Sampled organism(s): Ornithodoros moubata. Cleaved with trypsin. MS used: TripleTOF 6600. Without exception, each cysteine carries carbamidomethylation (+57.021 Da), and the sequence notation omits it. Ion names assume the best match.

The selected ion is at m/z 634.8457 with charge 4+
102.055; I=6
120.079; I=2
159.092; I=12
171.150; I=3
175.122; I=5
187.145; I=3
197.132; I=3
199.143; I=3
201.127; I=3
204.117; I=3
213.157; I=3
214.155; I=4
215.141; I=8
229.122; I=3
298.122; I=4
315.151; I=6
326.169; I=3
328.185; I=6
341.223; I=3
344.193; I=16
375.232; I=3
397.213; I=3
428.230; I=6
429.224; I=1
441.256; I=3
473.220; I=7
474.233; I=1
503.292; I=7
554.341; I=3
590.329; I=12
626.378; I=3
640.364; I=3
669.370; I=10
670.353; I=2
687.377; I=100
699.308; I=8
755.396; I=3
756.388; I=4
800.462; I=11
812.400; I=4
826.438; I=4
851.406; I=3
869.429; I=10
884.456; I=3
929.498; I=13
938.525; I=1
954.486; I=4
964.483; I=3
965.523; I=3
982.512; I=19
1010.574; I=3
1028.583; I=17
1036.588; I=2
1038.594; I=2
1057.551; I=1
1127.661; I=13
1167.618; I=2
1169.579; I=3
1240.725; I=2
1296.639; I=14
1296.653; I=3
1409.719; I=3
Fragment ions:
102.055 → immonium E
159.092 → immonium W
171.150 → VV-CO internal
175.122 → y_1
187.145 → a_2
197.132 → b_2-H2O
199.143 → VV internal
201.127 → TV internal
213.157 → IV internal
215.141 → b_2
229.122 → VE internal
315.151 → WQ internal
326.169 → b_3-H2O
328.185 → VVE internal
341.223 → QIV internal
344.193 → b_3
375.232 → y_3
397.213 → PELG internal
428.230 → LWQ internal
473.220 → b_4
503.292 → y_4
590.329 → y_5
669.370 → y_6-H2O
670.353 → y_6-NH3
687.377 → y_6
699.308 → b_6
800.462 → y_7
812.400 → b_7
851.406 → b_8-H2O
869.429 → b_8
929.498 → y_8
964.483 → b_9-H2O
982.512 → b_9
1010.574 → y_9-H2O
1028.583 → y_9
1127.661 → y_10
1240.725 → y_11
1296.653 → b_11
1409.719 → b_12
ID: LTEEPELGLWQIVVELPSQTVR
How sure: very strong, 99%
PTMs: none
Calculated mass: 2535.3585 Da
Share of listed intensity explained: 83%
Bonds covered: 17 of 21
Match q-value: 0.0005
Protein: TEP1-F (Q8IT76)
Protein's organism: Ornithodoros moubata
Order not fixed by the main ion series: L1-T2, P5-E6, W10-Q11, T20-V21